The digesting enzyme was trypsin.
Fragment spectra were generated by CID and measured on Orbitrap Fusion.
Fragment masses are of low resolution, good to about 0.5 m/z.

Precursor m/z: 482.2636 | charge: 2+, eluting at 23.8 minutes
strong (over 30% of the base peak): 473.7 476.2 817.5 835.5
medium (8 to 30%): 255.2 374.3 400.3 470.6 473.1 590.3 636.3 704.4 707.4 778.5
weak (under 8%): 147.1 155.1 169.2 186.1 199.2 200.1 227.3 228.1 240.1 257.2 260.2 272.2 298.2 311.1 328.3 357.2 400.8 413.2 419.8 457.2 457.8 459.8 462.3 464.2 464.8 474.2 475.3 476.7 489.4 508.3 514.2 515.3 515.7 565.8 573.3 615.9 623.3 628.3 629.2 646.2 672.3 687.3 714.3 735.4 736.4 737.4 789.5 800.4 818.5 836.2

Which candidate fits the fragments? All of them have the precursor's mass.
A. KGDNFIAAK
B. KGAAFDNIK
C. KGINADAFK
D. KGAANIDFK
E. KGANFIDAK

(B)
Per candidate, the matched b and y ions number 5 for A, 15 for B, 7 for C, 9 for D and 7 for E.

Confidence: 99%
Explained peaks: y1 147.1, y2 260.2, y3 374.3, y4 489.4, y5 636.3, y6 707.4, y7 778.5, y8 835.5, b4 328.3, b5 475.3, b6 590.3, b7 704.4, b8 817.5, y3-NH3 357.2, b2-NH3 169.2, b3-NH3 240.1, b4-NH3 311.1, b6-NH3 573.3, b7-NH3 687.3, b8-NH3 800.4, b8-H2O(2+) 400.3, parent-H2O(2+) 473.7